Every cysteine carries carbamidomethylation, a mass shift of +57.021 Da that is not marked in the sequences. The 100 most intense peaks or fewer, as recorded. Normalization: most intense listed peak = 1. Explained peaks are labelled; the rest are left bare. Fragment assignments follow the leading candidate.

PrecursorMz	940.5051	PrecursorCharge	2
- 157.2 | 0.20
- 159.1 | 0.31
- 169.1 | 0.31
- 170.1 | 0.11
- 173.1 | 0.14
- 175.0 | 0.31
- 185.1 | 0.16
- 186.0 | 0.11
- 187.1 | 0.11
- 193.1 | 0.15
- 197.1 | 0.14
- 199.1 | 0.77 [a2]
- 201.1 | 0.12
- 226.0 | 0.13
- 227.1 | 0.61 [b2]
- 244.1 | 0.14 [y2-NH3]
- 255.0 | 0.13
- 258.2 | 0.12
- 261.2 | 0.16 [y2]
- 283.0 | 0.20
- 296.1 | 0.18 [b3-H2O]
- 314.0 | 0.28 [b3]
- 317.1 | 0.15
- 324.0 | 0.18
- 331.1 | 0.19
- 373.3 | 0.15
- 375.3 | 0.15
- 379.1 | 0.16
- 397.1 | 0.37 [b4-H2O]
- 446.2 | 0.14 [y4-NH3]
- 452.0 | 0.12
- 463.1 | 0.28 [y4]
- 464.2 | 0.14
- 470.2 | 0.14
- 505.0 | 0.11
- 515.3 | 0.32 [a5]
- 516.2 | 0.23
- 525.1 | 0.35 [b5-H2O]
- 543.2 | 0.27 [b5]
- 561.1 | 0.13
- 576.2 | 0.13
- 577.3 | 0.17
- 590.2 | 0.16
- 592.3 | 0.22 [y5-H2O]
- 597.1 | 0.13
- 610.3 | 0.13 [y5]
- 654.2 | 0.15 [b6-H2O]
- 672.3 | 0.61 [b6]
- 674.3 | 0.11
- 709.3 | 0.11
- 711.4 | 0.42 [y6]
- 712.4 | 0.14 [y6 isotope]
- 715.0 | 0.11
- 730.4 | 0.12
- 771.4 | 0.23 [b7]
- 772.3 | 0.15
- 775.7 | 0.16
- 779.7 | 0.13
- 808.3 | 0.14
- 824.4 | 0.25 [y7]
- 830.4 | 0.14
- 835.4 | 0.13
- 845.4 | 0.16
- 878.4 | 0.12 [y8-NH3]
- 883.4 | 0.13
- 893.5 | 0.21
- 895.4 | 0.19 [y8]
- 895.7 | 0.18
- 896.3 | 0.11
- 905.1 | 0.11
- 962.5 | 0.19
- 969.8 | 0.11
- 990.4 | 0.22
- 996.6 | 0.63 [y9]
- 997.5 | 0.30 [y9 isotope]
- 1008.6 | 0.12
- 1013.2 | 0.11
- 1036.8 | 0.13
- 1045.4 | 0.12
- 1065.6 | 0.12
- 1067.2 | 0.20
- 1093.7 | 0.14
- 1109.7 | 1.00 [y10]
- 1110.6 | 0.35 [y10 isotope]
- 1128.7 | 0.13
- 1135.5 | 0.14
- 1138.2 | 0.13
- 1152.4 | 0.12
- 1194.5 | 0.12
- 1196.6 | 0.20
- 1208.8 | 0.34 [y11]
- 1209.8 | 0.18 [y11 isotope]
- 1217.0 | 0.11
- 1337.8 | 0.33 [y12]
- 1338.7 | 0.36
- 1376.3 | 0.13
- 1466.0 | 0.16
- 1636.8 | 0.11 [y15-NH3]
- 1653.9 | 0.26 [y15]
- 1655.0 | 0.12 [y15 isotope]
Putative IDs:
* [Delta:H(2)C(2)]-SLSTQEVITALTFTTNK	very likely, 90%
Modified residues: an acetaldehyde adduct on the N-terminus | Error: +1.0 ppm | Intensity explained: 49% | Bond coverage: 12 of 16 | Measured neutral mass: 1878.996 Da | Order not shown by the fragments: S1-L2, T4-Q5, N16-K17

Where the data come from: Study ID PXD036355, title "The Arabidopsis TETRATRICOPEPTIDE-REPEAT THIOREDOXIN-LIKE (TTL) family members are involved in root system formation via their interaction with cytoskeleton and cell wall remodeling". In terms of species, the sample is from Arabidopsis thaliana. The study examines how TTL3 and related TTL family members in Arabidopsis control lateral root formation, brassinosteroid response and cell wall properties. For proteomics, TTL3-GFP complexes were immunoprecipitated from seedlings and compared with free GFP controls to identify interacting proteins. Conditions of this sample: material: seedlings (2-week-old); extract: anti-GFP immunoprecipitate. The digest was prepared with trypsin. Instrument: Orbitrap Fusion. MS2 resolution: low (0.5 m/z tolerance).